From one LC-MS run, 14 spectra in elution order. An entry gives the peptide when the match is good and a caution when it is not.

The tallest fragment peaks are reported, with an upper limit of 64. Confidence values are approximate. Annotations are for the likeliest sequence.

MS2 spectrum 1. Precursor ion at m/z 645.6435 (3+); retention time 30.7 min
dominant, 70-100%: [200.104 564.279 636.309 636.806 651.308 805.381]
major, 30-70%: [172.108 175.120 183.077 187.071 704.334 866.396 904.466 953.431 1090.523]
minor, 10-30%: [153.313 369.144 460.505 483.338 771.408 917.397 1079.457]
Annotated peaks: 175.120 -> y(1) | 564.279 -> y(4) | 651.308 -> y(5) | 866.396 -> y(7) | 953.431 -> y(8) | 200.104 -> b(2) | 183.077 -> b(2)-NH3 | 172.108 -> a(2)
Call: AQGKPVSGQESSQSPYER
P(correct): 90%

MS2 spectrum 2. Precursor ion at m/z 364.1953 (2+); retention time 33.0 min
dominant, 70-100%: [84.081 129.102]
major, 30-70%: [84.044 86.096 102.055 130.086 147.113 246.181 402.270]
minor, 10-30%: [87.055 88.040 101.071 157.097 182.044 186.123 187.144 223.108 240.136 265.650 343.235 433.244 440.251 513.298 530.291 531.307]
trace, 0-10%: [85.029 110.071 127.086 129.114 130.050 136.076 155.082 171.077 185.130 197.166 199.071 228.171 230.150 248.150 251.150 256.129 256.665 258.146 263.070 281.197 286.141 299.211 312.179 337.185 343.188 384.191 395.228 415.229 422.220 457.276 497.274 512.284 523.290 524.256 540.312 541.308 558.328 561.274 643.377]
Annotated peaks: no assignments
Call: no confident match

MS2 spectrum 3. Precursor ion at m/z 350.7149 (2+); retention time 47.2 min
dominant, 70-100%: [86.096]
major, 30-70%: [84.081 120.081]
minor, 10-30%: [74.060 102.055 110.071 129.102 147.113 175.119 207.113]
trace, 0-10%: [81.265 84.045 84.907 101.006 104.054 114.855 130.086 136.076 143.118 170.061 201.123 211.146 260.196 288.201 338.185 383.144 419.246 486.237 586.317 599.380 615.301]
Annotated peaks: no assignments
Call: no confident match

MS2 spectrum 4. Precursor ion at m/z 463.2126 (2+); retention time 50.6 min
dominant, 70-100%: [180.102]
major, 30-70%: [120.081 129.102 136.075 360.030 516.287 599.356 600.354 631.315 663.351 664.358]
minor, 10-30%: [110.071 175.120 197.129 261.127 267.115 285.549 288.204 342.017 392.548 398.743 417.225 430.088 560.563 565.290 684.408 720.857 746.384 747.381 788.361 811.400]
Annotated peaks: no assignments
Call: unknown

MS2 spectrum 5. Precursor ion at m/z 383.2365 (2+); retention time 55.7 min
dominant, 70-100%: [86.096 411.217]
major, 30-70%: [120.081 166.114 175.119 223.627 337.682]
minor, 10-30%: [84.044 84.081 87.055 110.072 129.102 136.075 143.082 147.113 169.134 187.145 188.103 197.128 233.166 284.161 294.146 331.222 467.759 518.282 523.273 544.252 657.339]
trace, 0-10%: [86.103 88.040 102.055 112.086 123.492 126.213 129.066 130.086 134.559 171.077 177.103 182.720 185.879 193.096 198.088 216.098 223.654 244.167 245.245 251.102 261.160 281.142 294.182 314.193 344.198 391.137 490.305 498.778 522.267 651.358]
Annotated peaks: no assignments
Call: unassigned

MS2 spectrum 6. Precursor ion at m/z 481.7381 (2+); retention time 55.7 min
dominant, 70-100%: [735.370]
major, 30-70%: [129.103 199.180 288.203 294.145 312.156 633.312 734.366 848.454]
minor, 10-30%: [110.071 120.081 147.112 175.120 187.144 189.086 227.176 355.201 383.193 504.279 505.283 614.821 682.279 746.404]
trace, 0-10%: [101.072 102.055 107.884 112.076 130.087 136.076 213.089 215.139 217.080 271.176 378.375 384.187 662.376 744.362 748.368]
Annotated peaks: no assignments
Call: no peptide assigned

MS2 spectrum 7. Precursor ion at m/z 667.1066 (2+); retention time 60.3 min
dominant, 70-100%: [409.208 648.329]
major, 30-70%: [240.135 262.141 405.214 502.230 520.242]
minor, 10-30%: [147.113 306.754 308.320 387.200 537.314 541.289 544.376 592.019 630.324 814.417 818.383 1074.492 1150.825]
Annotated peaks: no assignments
Call: no confident match

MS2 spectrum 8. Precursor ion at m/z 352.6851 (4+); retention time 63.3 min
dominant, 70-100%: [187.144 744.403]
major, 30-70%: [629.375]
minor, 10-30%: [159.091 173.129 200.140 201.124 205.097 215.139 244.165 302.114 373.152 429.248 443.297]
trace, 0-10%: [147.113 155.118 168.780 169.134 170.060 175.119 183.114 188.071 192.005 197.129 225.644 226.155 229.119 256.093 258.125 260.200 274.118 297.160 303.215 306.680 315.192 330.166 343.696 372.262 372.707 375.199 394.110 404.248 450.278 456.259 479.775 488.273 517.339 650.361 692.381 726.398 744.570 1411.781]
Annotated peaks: no assignments
Call: no reliable match

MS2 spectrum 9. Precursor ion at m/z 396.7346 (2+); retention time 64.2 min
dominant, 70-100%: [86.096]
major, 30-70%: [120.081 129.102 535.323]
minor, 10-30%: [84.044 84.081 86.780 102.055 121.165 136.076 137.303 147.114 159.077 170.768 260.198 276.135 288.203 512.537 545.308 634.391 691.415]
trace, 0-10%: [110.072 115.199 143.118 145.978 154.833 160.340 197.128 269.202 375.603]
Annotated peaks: 147.114 -> y(1) | 260.198 -> y(2) | 535.323 -> y(4) | 634.391 -> y(5) | 691.415 -> y(6) | 159.077 -> b(2) | 129.102 -> y(1)-H2O | 276.135 -> internal FQ | 84.044 -> immonium Q-NH3 | 84.081 -> immonium K-NH3 | 86.096 -> immonium L/I | 120.081 -> immonium F
Call: TGVFQLK
P(correct): 90%

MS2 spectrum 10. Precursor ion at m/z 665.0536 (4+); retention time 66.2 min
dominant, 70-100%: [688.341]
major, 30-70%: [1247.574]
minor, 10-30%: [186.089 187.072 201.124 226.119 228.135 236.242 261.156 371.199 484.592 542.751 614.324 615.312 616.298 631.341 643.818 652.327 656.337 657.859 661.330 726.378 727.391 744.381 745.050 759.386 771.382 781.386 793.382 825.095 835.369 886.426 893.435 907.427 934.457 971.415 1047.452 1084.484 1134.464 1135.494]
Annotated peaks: 371.199 -> y(3) | 688.341 -> y(6) | 835.369 -> y(7) | 201.124 -> b(2) | 1084.484 -> b(10) | 542.751 -> b(10)++ | 1247.574 -> b(11) | 771.382 -> y(7)-CH4SO | 1135.494 -> b(20)-NH3++
Call: LSVQTHSTDDYINANYM(ox)PGYHSK
P(correct): 90%

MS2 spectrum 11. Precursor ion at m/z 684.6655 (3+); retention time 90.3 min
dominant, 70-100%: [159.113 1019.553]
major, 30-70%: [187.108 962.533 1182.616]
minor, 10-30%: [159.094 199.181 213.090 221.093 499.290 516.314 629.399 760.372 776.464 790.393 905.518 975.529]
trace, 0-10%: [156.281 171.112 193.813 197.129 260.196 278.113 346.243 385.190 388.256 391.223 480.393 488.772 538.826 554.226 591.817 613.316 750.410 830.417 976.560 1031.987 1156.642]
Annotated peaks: 260.196 -> y(2) | 159.113 -> y(3)++ | 388.256 -> y(4) | 516.314 -> y(6) | 499.290 -> y(6)-NH3 | 159.094 -> immonium W
Call: SLQMDQVFWESQGGAAGLK
P(correct): 55%
Next best: other [45%]
Probable second peptide in the scan: SVYGGEFIQQLK, charge 2, m/z 684.86; its peaks: 187.108 -> b(2) | 629.399 -> y(5) | 776.464 -> y(6) | 962.533 -> y(8) | 1019.553 -> y(9) | 1182.616 -> y(10)

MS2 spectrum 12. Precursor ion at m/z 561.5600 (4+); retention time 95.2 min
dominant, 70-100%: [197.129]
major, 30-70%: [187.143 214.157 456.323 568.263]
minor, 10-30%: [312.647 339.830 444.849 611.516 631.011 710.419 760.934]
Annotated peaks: 456.323 -> y(4) | 710.419 -> y(13)++ | 760.934 -> y(14)++ | 568.263 -> b(5)-H2O | 214.157 -> a(2)
Call: QISQEHTPVALEAHFVPLVK
P(correct): 60%
Next best: other [40%]

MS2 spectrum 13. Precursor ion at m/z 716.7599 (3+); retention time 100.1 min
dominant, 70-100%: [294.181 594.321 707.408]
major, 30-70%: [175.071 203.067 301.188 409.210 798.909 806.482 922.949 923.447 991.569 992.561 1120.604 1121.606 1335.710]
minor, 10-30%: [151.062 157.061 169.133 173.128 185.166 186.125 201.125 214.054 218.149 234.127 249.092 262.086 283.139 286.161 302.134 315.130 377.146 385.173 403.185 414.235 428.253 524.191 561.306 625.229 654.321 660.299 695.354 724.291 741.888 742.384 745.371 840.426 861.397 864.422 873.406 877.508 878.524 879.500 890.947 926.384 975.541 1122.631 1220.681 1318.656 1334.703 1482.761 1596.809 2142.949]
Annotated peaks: no assignments
Call: no confident match
A peptide near this m/z would explain some peaks: SDVTM(ox)NFDVENAVLGKDFK, charge 3, m/z 715.68; its peaks: 203.067 -> b(2) | 294.181 -> y(2) | 302.134 -> b(3) | 403.185 -> b(4) | 409.210 -> y(3) | 594.321 -> y(5) | 707.408 -> y(6) | 806.482 -> y(7) | 877.508 -> y(8) | 1120.604 -> y(10) | 1334.703 -> y(12)

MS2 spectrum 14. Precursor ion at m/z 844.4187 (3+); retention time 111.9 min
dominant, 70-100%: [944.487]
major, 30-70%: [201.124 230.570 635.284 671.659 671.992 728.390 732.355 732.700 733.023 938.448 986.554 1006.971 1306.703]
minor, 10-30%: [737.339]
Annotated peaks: no assignments
Call: no peptide assigned

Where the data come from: Taxon: Mus musculus. The proteins were cleaved with trypsin. How were the spectra acquired? On Orbitrap Exploris 480, using HCD.